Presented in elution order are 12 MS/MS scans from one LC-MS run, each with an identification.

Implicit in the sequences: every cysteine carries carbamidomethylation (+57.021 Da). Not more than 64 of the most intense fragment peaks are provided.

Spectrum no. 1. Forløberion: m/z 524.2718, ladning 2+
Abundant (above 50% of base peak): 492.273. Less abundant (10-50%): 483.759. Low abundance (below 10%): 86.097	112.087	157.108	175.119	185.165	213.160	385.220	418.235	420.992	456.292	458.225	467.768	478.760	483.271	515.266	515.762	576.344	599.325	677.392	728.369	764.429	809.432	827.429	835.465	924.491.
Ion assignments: 112.09 is immonium R-NH3, 157.11 is y(1)-H2O, 175.12 is y(1), 385.22 is b(3), 492.27 is precursor-CH4SO(2+), 515.27 is precursor-H2O(2+), 515.76 is precursor-NH3(2+), 599.33 is y(6)-CH4SO, 728.37 is y(7)-CH4SO, 809.43 is b(8)-CH4SO
First choice: RVEVM(ox)AGNR (90%)
Theoretical neutral mass: 1046.5291 Da; Matched intensity: 66%; Taxon: Frankia alni; Neutral mass: 1046.529 Da; Stretches of unproven order: R1-E3, V4-N8

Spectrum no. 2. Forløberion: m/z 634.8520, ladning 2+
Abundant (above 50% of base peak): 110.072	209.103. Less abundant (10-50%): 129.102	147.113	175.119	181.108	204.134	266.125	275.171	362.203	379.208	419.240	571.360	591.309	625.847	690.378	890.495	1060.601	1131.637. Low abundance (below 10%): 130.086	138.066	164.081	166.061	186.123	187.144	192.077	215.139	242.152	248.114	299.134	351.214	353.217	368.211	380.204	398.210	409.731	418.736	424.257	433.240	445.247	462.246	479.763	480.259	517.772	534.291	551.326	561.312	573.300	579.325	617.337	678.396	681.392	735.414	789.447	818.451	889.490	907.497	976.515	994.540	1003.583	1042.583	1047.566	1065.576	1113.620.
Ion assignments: 110.07 is immonium H, 129.10 is y(1)-H2O, 130.09 is y(1)-NH3, 147.11 is y(1), 181.11 is a(2), 186.12 is y(2)-H2O, 187.14 is int. LT-CO, 204.13 is y(2), 209.10 is b(2), 215.14 is int. LT, 242.15 is int. AGL, 248.11 is b(3)-H2O, 266.13 is b(3), 275.17 is y(3), 351.21 is a(4), 362.20 is y(4), 368.21 is b(8)(2+), 379.21 is b(4), 409.73 is b(9)-H2O(2+), 418.74 is b(9)(2+), 433.24 is y(5), 445.25 is b(10)-H2O(2+), 462.25 is b(5)-H2O, 480.26 is b(5), 534.29 is y(6), 551.33 is a(6), 561.31 is b(6)-H2O, 573.30 is y(7)-H2O, 579.33 is b(6), 591.31 is y(7), 625.85 is precursor-H2O(2+), 678.40 is b(7), 690.38 is y(8), 735.41 is b(8), 789.45 is y(9), 818.45 is b(9)-H2O, 889.49 is b(10)-H2O, 890.50 is y(10), 907.50 is b(10), 976.52 is b(11)-H2O, 994.54 is b(11), 1003.58 is y(11), 1042.58 is y(12)-H2O, 1047.57 is b(12)-H2O, 1060.60 is y(12), 1065.58 is b(12), 1113.62 is y(13)-H2O, 1131.64 is y(13)
First choice: HAGLTVVGTASAGK (99%)
Theoretical neutral mass: 1267.6884 Da; Matched intensity: 90%; Taxon: Frankia alni; Neutral mass: 1267.689 Da; Stretches of unproven order: none

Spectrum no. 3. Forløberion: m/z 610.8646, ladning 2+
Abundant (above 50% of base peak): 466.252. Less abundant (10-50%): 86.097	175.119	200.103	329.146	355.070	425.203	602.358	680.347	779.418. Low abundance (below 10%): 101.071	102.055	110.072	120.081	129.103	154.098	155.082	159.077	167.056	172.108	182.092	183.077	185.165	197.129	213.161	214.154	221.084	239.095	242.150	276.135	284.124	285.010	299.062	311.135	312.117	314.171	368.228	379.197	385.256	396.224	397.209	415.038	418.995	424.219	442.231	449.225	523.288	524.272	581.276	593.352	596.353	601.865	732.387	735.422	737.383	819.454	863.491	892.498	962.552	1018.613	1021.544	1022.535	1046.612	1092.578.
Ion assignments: 86.10 is immonium L/I, 101.07 is a(1), 175.12 is y(1), 214.15 is a(2), 242.15 is b(2), 368.23 is y(3)-NH3, 385.26 is y(3), 596.35 is y(5), 601.87 is precursor-H2O(2+), 602.36 is precursor-NH3(2+), 735.42 is y(6)-NH3, 819.45 is b(7)-NH3, 863.49 is y(7)-NH3, 962.55 is y(8)-NH3, 1018.61 is a(9), 1046.61 is b(9)
First choice: QLVQRPNPLR (90%)
Theoretical neutral mass: 1219.7149 Da; Matched intensity: 21%; Taxon: Frankia alni; Neutral mass: 1219.715 Da; Stretches of unproven order: Q1-L2, V3-R5, P6-N7, P8-L9
Likely also present: QAEIVVDPGHR (2+), giving 200.10 is b(2), 329.15 is b(3), 442.23 is b(4), 466.25 is y(4), 581.28 is y(5), 680.35 is y(6), 779.42 is y(7), 892.50 is y(8), 1021.54 is y(9), 1092.58 is y(10)

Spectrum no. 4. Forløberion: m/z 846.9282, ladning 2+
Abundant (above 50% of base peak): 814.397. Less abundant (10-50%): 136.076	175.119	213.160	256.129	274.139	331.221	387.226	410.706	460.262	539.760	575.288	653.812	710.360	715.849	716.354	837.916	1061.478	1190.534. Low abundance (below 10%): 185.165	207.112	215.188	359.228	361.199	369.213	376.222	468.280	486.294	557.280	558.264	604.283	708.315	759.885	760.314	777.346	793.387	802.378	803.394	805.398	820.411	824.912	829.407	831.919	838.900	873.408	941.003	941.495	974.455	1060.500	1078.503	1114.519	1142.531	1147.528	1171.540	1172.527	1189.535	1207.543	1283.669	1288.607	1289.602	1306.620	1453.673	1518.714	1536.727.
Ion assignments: 175.12 is y(1), 185.17 is int. VL-CO, 213.16 is int. VL, 256.13 is b(3)-H2O, 274.14 is b(3), 331.22 is y(2), 359.23 is a(4), 369.21 is b(4)-H2O, 387.23 is b(4), 460.26 is y(3), 468.28 is b(5)-H2O, 486.29 is b(5), 539.76 is y(9)(2+), 557.28 is y(4)-H2O, 558.26 is y(4)-NH3, 575.29 is y(4), 604.28 is y(10)(2+), 653.81 is y(11)(2+), 710.36 is y(12)(2+), 759.89 is y(13)(2+), 760.31 is y(6)-NH3, 777.35 is y(6), 803.39 is y(14)(2+), 837.92 is precursor-H2O(2+), 873.41 is y(7)-NH3, 974.46 is y(8)-NH3, 1060.50 is y(9)-H2O, 1061.48 is y(9)-NH3, 1078.50 is y(9), 1189.54 is y(10)-H2O, 1190.53 is y(10)-NH3, 1207.54 is y(10), 1288.61 is y(11)-H2O, 1289.60 is y(11)-NH3, 1306.62 is y(11), 1518.71 is b(14)
First choice: SSVLVESTLSDDERR (90%)
Theoretical neutral mass: 1691.8326 Da; Matched intensity: 62%; Taxon: Frankia alni; Neutral mass: 1691.842 Da; Stretches of unproven order: S7-L9, S10-D11

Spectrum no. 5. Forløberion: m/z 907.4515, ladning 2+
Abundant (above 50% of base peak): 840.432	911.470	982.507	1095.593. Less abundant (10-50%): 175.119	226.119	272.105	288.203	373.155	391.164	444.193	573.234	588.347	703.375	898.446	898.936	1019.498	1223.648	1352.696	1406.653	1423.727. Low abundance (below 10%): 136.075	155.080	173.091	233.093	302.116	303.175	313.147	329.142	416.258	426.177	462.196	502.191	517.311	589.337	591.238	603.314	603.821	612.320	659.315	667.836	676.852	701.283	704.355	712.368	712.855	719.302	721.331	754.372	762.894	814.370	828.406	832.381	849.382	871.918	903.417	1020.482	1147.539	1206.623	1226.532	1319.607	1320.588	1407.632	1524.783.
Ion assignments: 155.08 is int. TA-H2O, 173.09 is int. TA, 175.12 is y(1), 233.09 is int. MT, 272.11 is b(3)-H2O, 303.18 is y(2), 329.14 is int. AEQ, 373.16 is b(4)-H2O, 391.16 is b(4), 416.26 is y(3), 444.19 is b(5)-H2O, 462.20 is b(5), 517.31 is y(4), 573.23 is b(6)-H2O, 588.35 is y(5), 591.24 is b(6), 603.31 is y(11)-H2O(2+), 603.82 is y(11)-NH3(2+), 612.32 is y(11)(2+), 667.84 is y(12)-H2O(2+), 676.85 is y(12)(2+), 701.28 is b(7)-H2O, 703.38 is y(6), 712.37 is y(13)(2+), 719.30 is b(7), 754.37 is y(14)-NH3(2+), 762.89 is y(14)(2+), 814.37 is b(8)-H2O, 828.41 is y(15)(2+), 832.38 is b(8), 840.43 is y(7), 871.92 is y(16)(2+), 898.45 is precursor-H2O(2+), 898.94 is precursor-NH3(2+), 903.42 is b(9), 911.47 is y(8), 982.51 is y(9), 1095.59 is y(10), 1206.62 is y(11)-NH3, 1223.65 is y(11), 1226.53 is b(12), 1352.70 is y(12), 1423.73 is y(13), 1524.78 is y(14)
First choice: ASMTAEQLAAHDATLQR (90%)
Theoretical neutral mass: 1812.8788 Da; Matched intensity: 82%; Taxon: Frankia alni; Neutral mass: 1812.888 Da; Stretches of unproven order: none

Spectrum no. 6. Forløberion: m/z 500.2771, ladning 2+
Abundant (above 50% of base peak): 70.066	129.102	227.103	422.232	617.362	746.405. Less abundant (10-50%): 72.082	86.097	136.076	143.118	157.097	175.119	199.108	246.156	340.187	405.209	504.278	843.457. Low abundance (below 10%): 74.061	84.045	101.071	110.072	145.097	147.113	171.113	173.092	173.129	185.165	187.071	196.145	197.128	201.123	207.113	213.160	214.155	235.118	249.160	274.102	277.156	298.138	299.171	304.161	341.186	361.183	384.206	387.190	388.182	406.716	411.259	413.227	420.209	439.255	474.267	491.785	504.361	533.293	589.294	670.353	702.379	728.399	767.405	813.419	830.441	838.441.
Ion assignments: 70.07 is immonium P, 72.08 is immonium V, 74.06 is immonium T, 84.05 is immonium E-H2O, 86.10 is immonium L/I, 129.10 is a(2), 157.10 is b(2), 173.13 is int. VT-CO, 175.12 is y(1), 185.17 is int. LV-CO, 197.13 is int. VP, 199.11 is int. PE-CO, 201.12 is int. VT, 213.16 is int. LV, 227.10 is int. PE, 304.16 is y(2), 340.19 is int. PEL, 388.18 is y(3)-NH3, 405.21 is y(3), 413.23 is y(7)-H2O(2+), 422.23 is y(7)(2+), 439.26 is int. VPEL, 504.28 is y(4), 617.36 is y(5), 728.40 is y(6)-H2O, 746.41 is y(6), 843.46 is y(7)
First choice: GVPELVTER (99%)
Theoretical neutral mass: 998.5397 Da; Matched intensity: 82%; Taxon: Frankia alni; Neutral mass: 998.540 Da; Stretches of unproven order: G1-V2
Likely also present: IYADSIAPHLSEGK (3+), giving 147.11 is y(1), 277.16 is b(2), 420.21 is y(4), 533.29 is y(5), 670.35 is y(6), 767.41 is y(7), 838.44 is y(8)

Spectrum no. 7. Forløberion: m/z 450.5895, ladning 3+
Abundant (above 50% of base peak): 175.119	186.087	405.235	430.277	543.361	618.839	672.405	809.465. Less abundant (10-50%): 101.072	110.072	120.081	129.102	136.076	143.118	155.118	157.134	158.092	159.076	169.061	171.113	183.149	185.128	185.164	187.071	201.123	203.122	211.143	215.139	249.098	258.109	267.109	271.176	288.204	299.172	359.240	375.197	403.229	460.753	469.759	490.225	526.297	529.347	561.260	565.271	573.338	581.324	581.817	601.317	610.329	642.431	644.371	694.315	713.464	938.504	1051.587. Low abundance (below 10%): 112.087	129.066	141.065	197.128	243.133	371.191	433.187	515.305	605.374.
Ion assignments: 101.07 is immonium Q, 110.07 is immonium H, 112.09 is immonium R-NH3, 143.12 is a(2), 157.13 is int. LA-CO, 158.09 is y(1)-NH3, 171.11 is b(2), 175.12 is y(1), 185.13 is int. LA, 186.09 is int. GQ, 215.14 is int. LE-CO, 243.13 is int. LE, 249.10 is int. EH-H2O, 267.11 is int. EH, 271.18 is a(3), 288.20 is y(2), 299.17 is b(3), 359.24 is y(3), 371.19 is int. QLE, 405.24 is y(7)(2+), 430.28 is y(4), 469.76 is y(8)(2+), 526.30 is y(9)(2+), 543.36 is y(5), 581.32 is y(10)-H2O(2+), 581.82 is y(10)-NH3(2+), 610.33 is y(11)-NH3(2+), 618.84 is y(11)(2+), 672.41 is y(6), 809.47 is y(7), 938.50 is y(8), 1051.59 is y(9)
First choice: IGQLEHELAALR (99%)
Theoretical neutral mass: 1348.7463 Da; Matched intensity: 69%; Taxon: Frankia alni; Neutral mass: 1348.747 Da; Stretches of unproven order: none
Likely also present: VIAHLAVAGLVER (3+), giving 403.23 is y(3), 573.34 is y(5), 605.37 is b(6), 644.37 is y(6)

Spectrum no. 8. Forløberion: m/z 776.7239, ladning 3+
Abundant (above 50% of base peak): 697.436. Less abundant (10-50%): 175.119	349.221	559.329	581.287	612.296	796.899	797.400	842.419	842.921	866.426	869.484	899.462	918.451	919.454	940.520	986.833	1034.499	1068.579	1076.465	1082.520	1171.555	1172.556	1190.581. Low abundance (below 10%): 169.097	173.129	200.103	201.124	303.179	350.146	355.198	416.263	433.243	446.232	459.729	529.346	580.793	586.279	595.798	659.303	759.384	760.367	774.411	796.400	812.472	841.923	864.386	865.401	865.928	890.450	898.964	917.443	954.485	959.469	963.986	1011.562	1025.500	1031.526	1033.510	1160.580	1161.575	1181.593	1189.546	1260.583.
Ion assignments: 169.10 is int. PA, 173.13 is a(2), 175.12 is y(1), 200.10 is int. AGA, 201.12 is b(2), 303.18 is y(3), 349.22 is y(7)(2+), 350.15 is int. PHD, 416.26 is y(4), 529.35 is y(5), 586.28 is b(11)-H2O(2+), 612.30 is b(6), 659.30 is b(13)(2+), 697.44 is y(7), 864.39 is b(8), 869.48 is y(9), 940.52 is y(10), 1011.56 is y(11), 1068.58 is y(12), 1076.47 is b(10), 1189.55 is b(11), 1260.58 is b(12)
First choice: LSEANPHDPDLAGAAGDPALLAGR (99%)
Theoretical neutral mass: 2327.1506 Da; Matched intensity: 44%; Taxon: Frankia alni; Neutral mass: 2327.150 Da; Stretches of unproven order: L1-S2, E3-P6, H7-D8, P9-D10, G16-D17, P18-A19, A22-G23

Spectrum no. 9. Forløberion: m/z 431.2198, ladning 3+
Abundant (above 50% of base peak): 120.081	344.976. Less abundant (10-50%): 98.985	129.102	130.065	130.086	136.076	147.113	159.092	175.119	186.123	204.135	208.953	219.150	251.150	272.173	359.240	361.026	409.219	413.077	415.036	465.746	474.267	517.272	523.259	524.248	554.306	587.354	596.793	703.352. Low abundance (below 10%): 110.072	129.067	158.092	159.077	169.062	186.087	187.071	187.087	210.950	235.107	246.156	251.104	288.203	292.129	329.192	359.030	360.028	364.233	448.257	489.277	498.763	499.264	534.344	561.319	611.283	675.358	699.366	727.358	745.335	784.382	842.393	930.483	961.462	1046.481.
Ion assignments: 120.08 is immonium F, 129.10 is y(1)-H2O, 130.09 is y(1)-NH3, 136.08 is immonium Y, 147.11 is y(1), 186.12 is y(2)-H2O, 204.14 is y(2), 219.15 is a(2), 448.26 is y(4), 465.75 is y(7)(2+), 523.26 is y(8)(2+), 596.79 is y(9)(2+), 930.48 is y(7)
First choice: VFDYRYPFGK (99%)
Theoretical neutral mass: 1290.6397 Da; Matched intensity: 36%; Taxon: Frankia alni; Neutral mass: 1290.638 Da; Stretches of unproven order: Y4-Y6, P7-F8

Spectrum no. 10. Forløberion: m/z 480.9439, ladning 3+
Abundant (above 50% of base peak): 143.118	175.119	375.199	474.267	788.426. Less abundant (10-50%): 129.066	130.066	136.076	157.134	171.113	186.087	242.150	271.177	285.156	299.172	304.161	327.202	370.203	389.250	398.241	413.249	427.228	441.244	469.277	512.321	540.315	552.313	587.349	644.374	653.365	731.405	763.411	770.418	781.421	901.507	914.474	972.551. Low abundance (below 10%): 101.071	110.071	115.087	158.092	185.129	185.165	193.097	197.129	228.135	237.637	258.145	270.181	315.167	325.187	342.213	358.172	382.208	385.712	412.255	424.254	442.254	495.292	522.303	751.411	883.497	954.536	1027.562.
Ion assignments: 101.07 is a(2), 129.07 is b(2), 143.12 is int. GI-CO, 157.13 is int. AL-CO, 158.09 is a(3), 171.11 is int. GI, 175.12 is y(1), 185.13 is int. AL, 186.09 is b(3), 228.14 is int. GGI, 237.64 is y(4)(2+), 242.15 is int. VAA, 258.15 is int. LGS, 270.18 is int. GIV, 271.18 is a(4), 299.17 is b(4), 304.16 is y(2), 315.17 is int. LGSG, 327.20 is int. GGIV, 358.17 is y(3)-NH3, 375.20 is y(3), 385.71 is y(8)-H2O(2+), 398.24 is b(5), 442.25 is y(9)-H2O(2+), 469.28 is b(6), 474.27 is y(4), 512.32 is a(7), 540.32 is b(7), 587.35 is y(5), 644.37 is y(6), 731.41 is y(7), 770.42 is y(8)-H2O, 788.43 is y(8), 883.50 is y(9)-H2O, 901.51 is y(9), 954.54 is y(10)-H2O, 972.55 is y(10)
First choice: AGGIVAALGSGLVAER (99%)
Theoretical neutral mass: 1439.8096 Da; Matched intensity: 76%; Taxon: Frankia alni; Neutral mass: 1439.810 Da; Stretches of unproven order: A1-G2

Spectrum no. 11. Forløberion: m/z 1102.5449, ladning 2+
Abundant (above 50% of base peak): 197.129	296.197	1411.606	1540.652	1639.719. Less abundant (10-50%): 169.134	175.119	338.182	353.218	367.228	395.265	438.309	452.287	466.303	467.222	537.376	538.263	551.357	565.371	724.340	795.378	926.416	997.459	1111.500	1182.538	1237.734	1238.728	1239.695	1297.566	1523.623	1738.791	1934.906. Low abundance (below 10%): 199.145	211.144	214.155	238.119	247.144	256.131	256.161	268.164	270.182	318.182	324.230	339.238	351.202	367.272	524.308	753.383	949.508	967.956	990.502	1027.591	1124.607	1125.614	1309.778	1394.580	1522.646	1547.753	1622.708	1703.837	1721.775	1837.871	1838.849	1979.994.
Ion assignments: 169.13 is int. PV-CO, 175.12 is y(1), 197.13 is int. PV, 199.15 is int. VV, 211.14 is int. LP, 268.16 is int. GLP, 270.18 is b(3), 296.20 is int. PVV, 338.18 is y(2), 395.27 is int. PVVV, 438.31 is a(5), 466.30 is b(5), 467.22 is y(3), 524.31 is int. PVVVE, 537.38 is a(6), 538.26 is y(4), 565.37 is b(6), 724.34 is y(5), 795.38 is y(6), 926.42 is y(7), 967.96 is y(17)(2+), 997.46 is y(8), 1111.50 is y(9), 1182.54 is y(10), 1297.57 is y(11), 1394.58 is y(12)-NH3, 1411.61 is y(12), 1522.65 is y(13)-H2O, 1523.62 is y(13)-NH3, 1540.65 is y(13), 1639.72 is y(14), 1721.78 is y(15)-NH3, 1738.79 is y(15), 1837.87 is y(16), 1934.91 is y(17)
First choice: VGLPVVVENDANAMAWAEYR (99%)
Theoretical neutral mass: 2203.0732 Da; Matched intensity: 77%; Taxon: Frankia alni; Neutral mass: 2203.075 Da; Stretches of unproven order: V1-L3

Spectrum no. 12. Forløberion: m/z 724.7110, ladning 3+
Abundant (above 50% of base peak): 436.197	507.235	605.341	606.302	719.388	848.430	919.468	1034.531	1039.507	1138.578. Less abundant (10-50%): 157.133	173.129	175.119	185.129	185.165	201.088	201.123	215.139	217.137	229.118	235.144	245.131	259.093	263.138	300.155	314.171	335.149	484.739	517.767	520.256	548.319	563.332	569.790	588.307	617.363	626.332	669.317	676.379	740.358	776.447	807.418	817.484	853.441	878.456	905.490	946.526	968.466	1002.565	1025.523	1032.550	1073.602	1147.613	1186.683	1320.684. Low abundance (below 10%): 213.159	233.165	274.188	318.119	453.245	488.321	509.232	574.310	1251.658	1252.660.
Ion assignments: 175.12 is y(1), 453.25 is b(9)(2+), 517.77 is b(10)(2+), 548.32 is y(4), 563.33 is b(5), 574.31 is b(11)(2+), 605.34 is y(5), 676.38 is y(6), 776.45 is b(8), 807.42 is y(7), 853.44 is y(16)-NH3(2+), 878.46 is y(8), 905.49 is b(9), 1025.52 is y(9), 1034.53 is b(10), 1147.61 is b(11)
First choice: HLQAIGGVEELFAMAGPYLR (99%)
Theoretical neutral mass: 2171.1197 Da; Matched intensity: 26%; Taxon: Frankia alni; Neutral mass: 2171.111 Da; Stretches of unproven order: H1-I5, G6-V8, P17-L19

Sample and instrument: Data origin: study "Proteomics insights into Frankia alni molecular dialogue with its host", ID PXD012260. The sample derives from Frankia alni ACN14a. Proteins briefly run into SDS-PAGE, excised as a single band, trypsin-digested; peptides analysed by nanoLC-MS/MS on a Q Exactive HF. Sample conditions: strain: ACN14a. Enzyme: trypsin.